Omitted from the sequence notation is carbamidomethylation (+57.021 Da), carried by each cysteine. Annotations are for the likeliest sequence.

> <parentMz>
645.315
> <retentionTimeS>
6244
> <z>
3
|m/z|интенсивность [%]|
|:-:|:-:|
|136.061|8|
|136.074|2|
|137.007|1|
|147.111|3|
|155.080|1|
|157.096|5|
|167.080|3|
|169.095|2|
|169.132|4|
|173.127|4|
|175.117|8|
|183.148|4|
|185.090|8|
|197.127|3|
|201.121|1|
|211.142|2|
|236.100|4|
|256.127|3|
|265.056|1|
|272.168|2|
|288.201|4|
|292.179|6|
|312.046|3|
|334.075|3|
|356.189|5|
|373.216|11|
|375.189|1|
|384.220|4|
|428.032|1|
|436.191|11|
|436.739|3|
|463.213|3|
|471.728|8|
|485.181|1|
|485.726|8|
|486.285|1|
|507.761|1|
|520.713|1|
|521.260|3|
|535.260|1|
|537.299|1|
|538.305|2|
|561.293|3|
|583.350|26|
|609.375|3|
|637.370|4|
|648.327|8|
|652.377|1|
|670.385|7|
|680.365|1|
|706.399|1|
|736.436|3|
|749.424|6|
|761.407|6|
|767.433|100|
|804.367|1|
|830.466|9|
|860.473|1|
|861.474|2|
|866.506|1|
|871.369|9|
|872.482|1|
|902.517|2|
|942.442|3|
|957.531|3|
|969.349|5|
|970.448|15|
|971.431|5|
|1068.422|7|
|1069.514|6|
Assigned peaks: 175.117: y1 +R, 373.216: y3 +PT, 583.350: y5 +PL, 292.179: y5²⁺, 670.385: y6 +S, 767.433: y7 +P, 384.220: y7²⁺, 866.506: y8 +V, 265.056: b2 +S(+79.97)P, 969.349: b8, 485.181: b8²⁺, 1068.422: b9 +V, 356.189: y3-NH3, 652.377: y6-H2O, 749.424: y7-H2O, 167.080: b2-H3PO4, 334.075: b3-H3PO4, 871.369: b8-H3PO4, 436.191: b8-H3PO4²⁺, 970.448: b9-H3PO4, 485.726: b9-H3PO4²⁺, 1069.514: b10-H3PO4, 535.260: b10-H3PO4²⁺, 157.096: int(PS-CO), 169.132: int(VP-CO), 183.148: int(PL-CO), 185.090: int(PS), 197.127: int(VP), 211.142: int(PL), 538.305: int(PLRGN), 637.370: int(PLRGNV)
Likeliest peptide: S(+79.97)PS(+79.97)PLRGNVVPSPLPTR
P(correct): 99%
Next best: nothing close
Theoretical neutral mass: 1932.9224 Da
Bonds covered: 8 of 16
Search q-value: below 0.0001
Measured neutral mass: 1932.923 Da
Order taken from the database: S1-P2, S3-N8, P13-L14, P15-T16

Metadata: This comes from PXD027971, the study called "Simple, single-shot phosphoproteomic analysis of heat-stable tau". Organisms in this study: Macaca mulatta and Rattus norvegicus. The sample: material: dorsolateral prefrontal cortex; time: 28.6 years of age; age group: aged; extract: heat-stable fraction, TiO2 phosphopeptide enrichment. The peptides result from digestion with trypsin. The spectra were recorded on Q Exactive.